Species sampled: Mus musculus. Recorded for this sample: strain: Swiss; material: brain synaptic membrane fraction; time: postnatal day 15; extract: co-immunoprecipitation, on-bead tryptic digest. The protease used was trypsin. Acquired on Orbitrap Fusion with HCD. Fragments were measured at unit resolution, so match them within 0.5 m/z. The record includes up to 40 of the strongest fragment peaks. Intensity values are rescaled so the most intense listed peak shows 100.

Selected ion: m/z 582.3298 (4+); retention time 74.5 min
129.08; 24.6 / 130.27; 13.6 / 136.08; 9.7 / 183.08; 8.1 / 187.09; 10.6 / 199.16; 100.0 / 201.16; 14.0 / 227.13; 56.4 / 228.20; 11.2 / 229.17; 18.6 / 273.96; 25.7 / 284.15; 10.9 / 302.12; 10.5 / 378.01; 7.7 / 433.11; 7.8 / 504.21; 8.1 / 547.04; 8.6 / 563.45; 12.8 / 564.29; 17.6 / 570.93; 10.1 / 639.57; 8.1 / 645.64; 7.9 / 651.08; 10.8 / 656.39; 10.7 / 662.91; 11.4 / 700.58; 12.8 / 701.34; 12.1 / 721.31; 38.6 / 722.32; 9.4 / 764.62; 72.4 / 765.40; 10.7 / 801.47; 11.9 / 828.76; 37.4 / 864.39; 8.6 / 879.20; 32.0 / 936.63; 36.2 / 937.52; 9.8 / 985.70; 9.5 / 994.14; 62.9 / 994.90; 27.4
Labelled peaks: 129.08 [y1-H2O], 199.16 [a2], 227.13 [b2], 656.39 [y12++], 721.31 [y13++], 764.62 [y14++], 801.47 [y7], 828.76 [y15++], 879.20 [y16++], 936.63 [y17++], 994.14 [y18++]
Best candidate: ILLDDTQSEAARVLADNLKLK (99%)
Modifications: none; Molecular formula: C101H176N28O34; Mass error: -0.1 ppm; Matched intensity: 58%; Protein match: Golgb1 protein (Golgb1, B2RWW2); Protein positions: 2070-2090; Taxon: Mus musculus